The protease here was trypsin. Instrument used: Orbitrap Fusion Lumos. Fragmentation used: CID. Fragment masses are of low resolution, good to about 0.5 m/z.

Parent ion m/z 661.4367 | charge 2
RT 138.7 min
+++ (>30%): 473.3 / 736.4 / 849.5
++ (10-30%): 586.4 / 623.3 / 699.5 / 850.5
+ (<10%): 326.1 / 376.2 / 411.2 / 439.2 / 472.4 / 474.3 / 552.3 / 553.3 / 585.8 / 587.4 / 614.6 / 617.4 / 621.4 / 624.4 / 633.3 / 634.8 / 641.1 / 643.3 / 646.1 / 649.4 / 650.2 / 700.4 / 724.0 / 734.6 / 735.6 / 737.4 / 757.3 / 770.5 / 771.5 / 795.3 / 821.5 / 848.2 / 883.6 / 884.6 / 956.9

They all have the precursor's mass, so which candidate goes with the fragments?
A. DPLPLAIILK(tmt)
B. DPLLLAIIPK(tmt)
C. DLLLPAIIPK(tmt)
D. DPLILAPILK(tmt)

DPLLLAIIPK(tmt), listed as B. How many b and y ions match? 2 for A, 12 for B, 9 for C and 8 for D.

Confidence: 0.98
Assigned peaks:
376.2	y1
439.2	b4
473.3	y2
474.3	y2 iso1
552.3	b5
553.3	b5 iso1
586.4	y3
587.4	y3 iso1
623.3	b6
624.4	b6 iso1
699.5	y4
700.4	y4 iso1
736.4	b7
737.4	b7 iso1
770.5	y5
771.5	y5 iso1
821.5	a8
849.5	b8
850.5	b8 iso1
883.6	y6
884.6	y6 iso1